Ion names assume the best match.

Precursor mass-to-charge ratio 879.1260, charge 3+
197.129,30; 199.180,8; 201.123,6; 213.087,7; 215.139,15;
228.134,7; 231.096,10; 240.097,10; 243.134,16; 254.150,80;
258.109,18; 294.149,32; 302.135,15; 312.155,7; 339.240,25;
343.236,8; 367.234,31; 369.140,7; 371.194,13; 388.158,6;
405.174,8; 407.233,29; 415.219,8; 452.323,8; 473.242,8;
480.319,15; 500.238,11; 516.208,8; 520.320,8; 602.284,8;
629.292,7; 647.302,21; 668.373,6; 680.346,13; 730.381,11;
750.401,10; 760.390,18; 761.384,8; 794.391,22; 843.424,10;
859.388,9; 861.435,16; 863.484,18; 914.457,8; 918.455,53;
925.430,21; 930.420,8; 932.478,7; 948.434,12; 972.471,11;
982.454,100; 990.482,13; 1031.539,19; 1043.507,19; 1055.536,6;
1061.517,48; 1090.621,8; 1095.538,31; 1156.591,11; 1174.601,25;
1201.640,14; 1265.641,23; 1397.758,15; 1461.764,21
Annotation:
mz,ion
294.149,y2
407.233,y3
520.320,y4
680.346,y5
794.391,y6
925.430,y7
982.454,y8
1095.538,y9
1265.641,y11
1461.764,y13
243.134,b2
371.194,b3
500.238,b4
647.302,b5
760.390,b6
861.435,b7
990.482,b8
1061.517,b9
1174.601,b10
343.236,y3-CH4SO
918.455,y8-CH4SO
1031.539,y9-CH4SO
1201.640,y11-CH4SO
1397.758,y13-CH4SO
629.292,b5-H2O
843.424,b7-H2O
972.471,b8-H2O
1043.507,b9-H2O
1156.591,b10-H2O
215.139,a2
197.129,internal-PV
213.087,internal-TE-H2O
231.096,internal-TE
240.097,internal-EQ-H2O
254.150,internal-PVG
258.109,internal-EQ
302.135,internal-TEA
367.234,internal-LPVG
415.219,internal-LTEA
480.319,internal-PVGLI
Interpretation: IEQEFLTEALPVGLIGMNC(+57.02)ILM(+15.99)K (prob. 99%)
Molecular formula: C117H195N27O35S3
Error: +3.4 ppm
Matched intensity: 80%
Residues the ladder does not order: I1-E2, P11-V12, G13-L14, M22-K23

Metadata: Species sampled: Homo sapiens. Recorded for this sample: material: cell line; strain: HEYA8. Enzyme used for proteolysis: trypsin. Precursors were fragmented using HCD.